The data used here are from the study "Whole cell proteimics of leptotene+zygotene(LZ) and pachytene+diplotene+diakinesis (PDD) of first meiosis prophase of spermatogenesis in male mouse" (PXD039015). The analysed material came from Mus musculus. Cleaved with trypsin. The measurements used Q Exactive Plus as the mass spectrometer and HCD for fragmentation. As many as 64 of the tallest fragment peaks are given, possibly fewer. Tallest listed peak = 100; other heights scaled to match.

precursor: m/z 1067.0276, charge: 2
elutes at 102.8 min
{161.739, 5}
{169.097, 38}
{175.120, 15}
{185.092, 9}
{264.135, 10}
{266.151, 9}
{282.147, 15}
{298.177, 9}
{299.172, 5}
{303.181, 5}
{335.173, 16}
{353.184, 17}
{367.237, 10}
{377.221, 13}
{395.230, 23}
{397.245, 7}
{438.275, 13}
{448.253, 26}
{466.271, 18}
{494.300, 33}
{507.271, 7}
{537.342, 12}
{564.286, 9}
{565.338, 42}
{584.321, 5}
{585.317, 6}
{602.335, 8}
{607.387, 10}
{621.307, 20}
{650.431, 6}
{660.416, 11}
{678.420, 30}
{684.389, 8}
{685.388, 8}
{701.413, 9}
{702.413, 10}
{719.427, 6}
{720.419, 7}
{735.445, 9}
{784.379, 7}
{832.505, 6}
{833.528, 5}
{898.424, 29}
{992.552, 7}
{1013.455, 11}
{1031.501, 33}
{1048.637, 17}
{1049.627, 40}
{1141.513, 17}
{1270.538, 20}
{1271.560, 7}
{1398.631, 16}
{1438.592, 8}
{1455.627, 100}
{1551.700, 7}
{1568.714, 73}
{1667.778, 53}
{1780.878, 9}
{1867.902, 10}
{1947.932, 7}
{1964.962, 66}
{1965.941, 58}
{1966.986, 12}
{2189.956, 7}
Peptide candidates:
1. APPSIVLGQEQDNYGGGFQR 99%
Calculated monoisotopic mass: 2132.0287 Da
Precursor mass error: +5.6 ppm
Matched intensity: 78%
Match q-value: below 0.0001
Organism: Mus musculus
Stretches of unproven order: G17-F18
Marked peaks: y13 1455.627 | y14 1568.714 | y18 1964.962 | y15 1667.778 | b6 565.338 | b2 169.097 | y19(2+) 1031.501 | internal PPSIV 494.300 | b7 678.420 | y8 898.424 | b5-H2O 448.253 | internal PPSI 395.230 | y11 1270.538 | y6 621.307 | b5 466.271 | y10 1141.513 | b4 353.184 | y12 1398.631 | b4-H2O 335.173 | internal PPS 282.147 | y1 175.120 | a5 438.275 | a6 537.342 | y9 1013.455 | b7-H2O 660.416 | internal PPS-H2O 264.135 | internal PPSIVL 607.387 | y17 1867.902 | y16 1780.878 | internal PSI 298.177 | y5 564.286 | b8 735.445 | b3 266.151 | internal PS 185.092 | y13-NH3 1438.592 | y14-NH3 1551.700 | internal PSIV 397.245 | y7 784.379 | y18-NH3 1947.932 | b10 992.552 | y4 507.271 | a7 650.431 | internal LGQ 299.172 | y2 303.181